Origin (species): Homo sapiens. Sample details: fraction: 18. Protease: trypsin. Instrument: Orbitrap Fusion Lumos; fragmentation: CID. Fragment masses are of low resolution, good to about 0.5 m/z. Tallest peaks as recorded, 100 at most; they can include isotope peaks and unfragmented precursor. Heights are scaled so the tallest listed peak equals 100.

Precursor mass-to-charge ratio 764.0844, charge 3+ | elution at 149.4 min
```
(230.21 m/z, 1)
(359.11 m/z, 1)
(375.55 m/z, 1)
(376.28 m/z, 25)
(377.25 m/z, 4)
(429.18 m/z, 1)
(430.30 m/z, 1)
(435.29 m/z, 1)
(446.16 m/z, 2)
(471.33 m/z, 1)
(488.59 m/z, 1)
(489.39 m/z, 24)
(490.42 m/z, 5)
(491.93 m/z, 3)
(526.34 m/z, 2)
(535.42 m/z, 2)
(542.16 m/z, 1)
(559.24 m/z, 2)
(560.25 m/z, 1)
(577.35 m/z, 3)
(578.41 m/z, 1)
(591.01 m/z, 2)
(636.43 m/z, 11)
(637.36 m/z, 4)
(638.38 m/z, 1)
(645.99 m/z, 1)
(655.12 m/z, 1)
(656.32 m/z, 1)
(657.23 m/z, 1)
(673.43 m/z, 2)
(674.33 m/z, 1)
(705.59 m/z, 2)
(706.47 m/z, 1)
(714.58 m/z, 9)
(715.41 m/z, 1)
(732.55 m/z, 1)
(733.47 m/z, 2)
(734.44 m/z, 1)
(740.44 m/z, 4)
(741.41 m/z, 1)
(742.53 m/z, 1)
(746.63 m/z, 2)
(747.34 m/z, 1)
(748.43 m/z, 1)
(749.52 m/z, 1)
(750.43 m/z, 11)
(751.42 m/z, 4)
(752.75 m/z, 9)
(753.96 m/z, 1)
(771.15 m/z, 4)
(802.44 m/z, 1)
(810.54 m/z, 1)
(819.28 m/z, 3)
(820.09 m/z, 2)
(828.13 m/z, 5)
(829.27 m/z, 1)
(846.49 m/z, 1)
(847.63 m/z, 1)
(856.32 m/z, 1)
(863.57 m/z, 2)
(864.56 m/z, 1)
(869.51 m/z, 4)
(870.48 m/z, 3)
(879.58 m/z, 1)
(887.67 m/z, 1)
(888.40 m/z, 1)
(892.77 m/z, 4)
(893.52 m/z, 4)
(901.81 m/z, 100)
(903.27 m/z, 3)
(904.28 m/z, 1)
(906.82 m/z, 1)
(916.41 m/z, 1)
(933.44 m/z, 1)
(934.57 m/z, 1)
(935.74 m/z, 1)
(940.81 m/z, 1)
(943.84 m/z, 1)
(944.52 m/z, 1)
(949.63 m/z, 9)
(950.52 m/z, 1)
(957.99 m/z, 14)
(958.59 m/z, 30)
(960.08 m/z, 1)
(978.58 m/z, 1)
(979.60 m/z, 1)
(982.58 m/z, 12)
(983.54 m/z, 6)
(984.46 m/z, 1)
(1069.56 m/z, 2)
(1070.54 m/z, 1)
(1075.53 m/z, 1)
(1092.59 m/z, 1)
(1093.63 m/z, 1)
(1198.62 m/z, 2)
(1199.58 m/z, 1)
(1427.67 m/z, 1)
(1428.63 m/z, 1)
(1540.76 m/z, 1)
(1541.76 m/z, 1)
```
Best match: [TMT6plex]-SLFYELSENDLNFIK[TMT6plex]
Confidence: 99%
Elemental formula: C101[13C]8H166N20[15N]2O31
Monoisotopic mass: 2289.2298 Da
From protein: Elongation factor 2 (EEF2, P13639)
Residues: 76-90
Taxon: Homo sapiens
Observed mass: 2289.231 Da
Peaks accounted for: 901.81 b13++, 376.28 y1, 489.39 y2, 957.99 b14++, 982.58 b6, 750.43 y4, 636.43 y3, 714.58 b10++, 983.54 b6 13C, 828.13 b12++, 490.42 y2 13C, 869.51 b5, 751.42 y4 13C, 740.44 b4, 377.25 y1 13C, 637.36 y3 13C, 771.15 b11++, 870.48 b5 13C, 577.35 b3, 491.93 b6++, 705.59 b10-H2O++, 1069.56 b7, 1198.62 b8, 863.57 y5, 741.41 b4 13C, 1199.58 b8 13C, 864.56 y5 13C, 1070.54 b7 13C, 578.41 b3 13C